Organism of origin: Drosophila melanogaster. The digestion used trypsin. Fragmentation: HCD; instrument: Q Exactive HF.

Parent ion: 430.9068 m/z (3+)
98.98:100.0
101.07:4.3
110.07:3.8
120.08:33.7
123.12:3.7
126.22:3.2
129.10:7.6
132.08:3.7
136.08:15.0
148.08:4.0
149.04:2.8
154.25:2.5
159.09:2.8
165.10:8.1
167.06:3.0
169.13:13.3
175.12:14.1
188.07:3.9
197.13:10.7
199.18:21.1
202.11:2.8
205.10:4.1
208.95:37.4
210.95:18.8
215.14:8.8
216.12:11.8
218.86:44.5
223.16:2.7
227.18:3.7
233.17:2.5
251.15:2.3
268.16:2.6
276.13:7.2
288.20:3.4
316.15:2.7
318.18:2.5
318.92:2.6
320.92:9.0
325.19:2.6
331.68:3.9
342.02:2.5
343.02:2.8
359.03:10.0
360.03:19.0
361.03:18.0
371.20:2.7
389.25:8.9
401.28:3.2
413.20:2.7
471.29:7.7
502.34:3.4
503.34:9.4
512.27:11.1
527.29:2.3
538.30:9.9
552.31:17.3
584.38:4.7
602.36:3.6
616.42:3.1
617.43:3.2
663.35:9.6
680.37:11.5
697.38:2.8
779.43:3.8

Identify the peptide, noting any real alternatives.
1. LSDPVVQYTLR: almost certain, 99%

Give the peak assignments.
y4 (552.31); Y immonium (136.08); y1 (175.12); y5 (680.37); b5 (512.27); y5-NH3 (663.35); y3 (389.25); Q immonium (101.07); y5-H2O++ (331.68); y6 (779.43); y2 (288.20); b4 (413.20)

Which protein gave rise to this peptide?
Fat-body protein 1 (Fbp1, Q04691), residues 754 to 764.